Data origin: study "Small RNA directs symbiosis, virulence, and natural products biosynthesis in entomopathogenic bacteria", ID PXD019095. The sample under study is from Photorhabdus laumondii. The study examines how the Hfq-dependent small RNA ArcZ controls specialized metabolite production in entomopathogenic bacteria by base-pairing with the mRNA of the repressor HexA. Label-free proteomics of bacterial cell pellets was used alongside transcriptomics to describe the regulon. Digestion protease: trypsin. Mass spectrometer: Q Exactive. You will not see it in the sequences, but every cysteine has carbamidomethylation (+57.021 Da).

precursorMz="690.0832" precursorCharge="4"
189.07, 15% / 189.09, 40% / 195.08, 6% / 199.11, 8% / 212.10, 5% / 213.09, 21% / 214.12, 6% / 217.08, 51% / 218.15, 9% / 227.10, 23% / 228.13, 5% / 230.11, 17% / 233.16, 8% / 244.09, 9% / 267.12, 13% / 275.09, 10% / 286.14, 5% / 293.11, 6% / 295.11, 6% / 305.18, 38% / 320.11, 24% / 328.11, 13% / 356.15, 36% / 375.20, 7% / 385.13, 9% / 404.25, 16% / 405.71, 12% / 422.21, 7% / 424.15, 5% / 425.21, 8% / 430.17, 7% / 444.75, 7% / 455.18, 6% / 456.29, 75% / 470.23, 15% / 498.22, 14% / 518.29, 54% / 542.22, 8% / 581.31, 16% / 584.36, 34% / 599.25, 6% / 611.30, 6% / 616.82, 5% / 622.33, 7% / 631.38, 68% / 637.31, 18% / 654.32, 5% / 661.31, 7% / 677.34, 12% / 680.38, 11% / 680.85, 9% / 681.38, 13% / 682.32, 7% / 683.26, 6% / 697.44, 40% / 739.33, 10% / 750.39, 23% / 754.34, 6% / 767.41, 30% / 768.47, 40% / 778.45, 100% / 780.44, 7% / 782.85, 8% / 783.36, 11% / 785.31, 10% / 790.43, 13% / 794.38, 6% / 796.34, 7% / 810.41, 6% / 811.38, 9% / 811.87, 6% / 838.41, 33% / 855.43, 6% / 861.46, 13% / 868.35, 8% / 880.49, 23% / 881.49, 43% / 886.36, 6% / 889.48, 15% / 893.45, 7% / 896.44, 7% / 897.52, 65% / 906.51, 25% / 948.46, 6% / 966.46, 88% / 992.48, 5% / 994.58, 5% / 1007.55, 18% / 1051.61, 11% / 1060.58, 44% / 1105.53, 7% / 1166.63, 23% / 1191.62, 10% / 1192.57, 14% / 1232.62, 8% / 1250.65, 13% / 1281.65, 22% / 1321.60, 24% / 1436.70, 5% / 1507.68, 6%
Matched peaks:
mz,ion
218.15,y2 +AK
305.18,y3 +S
404.25,y4 +V
518.29,y5 +N
631.38,y6 +I
778.45,y7 +F
906.51,y8 +Q
1007.55,y9 +T
1250.65,y12 +GGE
1436.70,y13 +W
896.44,y16++ +PEE
217.08,b2 +SE
682.32,b6
739.33,b7 +G
838.41,b8 +V
966.46,b9 +Q
1321.60,b12 +PEE
661.31,b12++
1507.68,b13 +W
754.34,b13++
782.85,b14++ +G
889.48,y8-NH3
444.75,y8-H2O++
1232.62,y12-H2O
616.82,y12-H2O++
948.46,b9-H2O
189.09,a2
654.32,a6
810.41,a8
199.11,int. PE-CO
212.10,int. TQ-H2O
214.12,int. NV
227.10,int. PE
228.13,int. VQ
230.11,int. TQ
244.09,int. GGE
356.15,int. PEE
375.20,int. FIN
422.21,int. QHGV
430.17,int. EWGG
542.22,int. PEEW
599.25,int. PEEWG
783.36,b14++ 13C
Proposed peptide: SELSQHGVQPEEWGGETQFINVSAK - 0.99
Modifications: none; Elemental formula: C120H181N33O42; Monoisotopic mass: 2756.3042 Da; Precursor error: -0.2 ppm; Backbone bonds with an ion: 16 of 24; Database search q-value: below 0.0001; Taxon: Photorhabdus laumondii; Order not shown by the fragments: S1-E2, L3-H6, P10-E12, G15-E16, A24-K25